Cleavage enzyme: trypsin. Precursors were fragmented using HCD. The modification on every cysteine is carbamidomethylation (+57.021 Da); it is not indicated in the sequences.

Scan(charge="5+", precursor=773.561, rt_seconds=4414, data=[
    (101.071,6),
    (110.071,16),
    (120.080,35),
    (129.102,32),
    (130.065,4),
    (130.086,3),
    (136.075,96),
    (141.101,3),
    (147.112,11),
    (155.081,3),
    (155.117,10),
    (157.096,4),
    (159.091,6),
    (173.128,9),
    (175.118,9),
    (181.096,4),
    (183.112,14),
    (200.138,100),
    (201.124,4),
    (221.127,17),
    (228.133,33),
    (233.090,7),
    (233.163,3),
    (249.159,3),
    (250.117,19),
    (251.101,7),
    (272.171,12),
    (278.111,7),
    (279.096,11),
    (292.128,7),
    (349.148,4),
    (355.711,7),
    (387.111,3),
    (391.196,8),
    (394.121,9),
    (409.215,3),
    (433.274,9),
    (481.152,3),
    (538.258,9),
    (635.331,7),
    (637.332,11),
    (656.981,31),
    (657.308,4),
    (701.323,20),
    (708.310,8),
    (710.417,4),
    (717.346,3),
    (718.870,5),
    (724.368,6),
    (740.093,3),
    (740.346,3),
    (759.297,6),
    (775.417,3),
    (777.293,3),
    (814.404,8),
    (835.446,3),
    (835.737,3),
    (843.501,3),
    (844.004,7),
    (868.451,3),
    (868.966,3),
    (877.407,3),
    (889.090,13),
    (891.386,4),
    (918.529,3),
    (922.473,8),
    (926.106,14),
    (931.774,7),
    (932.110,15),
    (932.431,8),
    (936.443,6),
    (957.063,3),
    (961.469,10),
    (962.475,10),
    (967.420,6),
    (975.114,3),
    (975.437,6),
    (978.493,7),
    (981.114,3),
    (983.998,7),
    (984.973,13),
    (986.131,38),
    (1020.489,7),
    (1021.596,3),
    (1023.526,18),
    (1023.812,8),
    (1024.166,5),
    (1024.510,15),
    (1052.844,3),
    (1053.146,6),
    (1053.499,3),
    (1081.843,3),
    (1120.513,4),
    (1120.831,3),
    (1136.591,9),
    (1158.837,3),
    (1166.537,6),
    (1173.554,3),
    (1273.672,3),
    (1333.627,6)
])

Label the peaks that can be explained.
* 101.071 = Q immonium
* 110.071 = H immonium
* 129.102 = y(1)-H2O
* 130.086 = y(1)-NH3
* 136.075 = Y immonium
* 147.112 = y(1)
* 173.128 = SI-CO internal
* 183.112 = SI-H2O internal
* 200.138 = a(2)
* 201.124 = SI internal
* 228.133 = b(2)
* 251.101 = YD-CO internal
* 279.096 = YD internal
* 292.128 = YQ internal
* 391.196 = b(3)
* 394.121 = YDD internal
* 409.215 = y(8)-H2O^2+
* 433.274 = y(4)
* 481.152 = YDDS internal
* 635.331 = y(6)
* 637.332 = y(12)^2+
* 718.870 = y(13)^2+
* 775.417 = y(14)^2+
* 777.293 = b(7)-H2O
* 835.446 = y(8)
* 835.737 = y(22)^3+
* 868.451 = y(16)^2+
* 889.090 = y(23)^3+
* 922.473 = y(9)
* 931.774 = y(24)^3+
* 932.110 = y(24)^3+ isotope
* 986.131 = y(25)^3+
* 1023.526 = y(10)
* 1023.812 = y(26)^3+
* 1052.844 = y(27)^3+
* 1081.843 = y(28)^3+
* 1136.591 = y(11)
* 1273.672 = y(12)

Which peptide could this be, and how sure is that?
NIYDDSSIYQCCEHLTESVLYHLTSSISDGTKK
Conf.: 0.99

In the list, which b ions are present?
b2 and b3.

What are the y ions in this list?
y1, y4, y6, y8, y9, y10, y11, y12, y13, y14, y16, y22, y23, y24, y25, y26, y27 and y28.

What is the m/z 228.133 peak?
You are looking at b(2) at m/z 228.133, which corresponds to the first 2 residues (NI), charge 1+.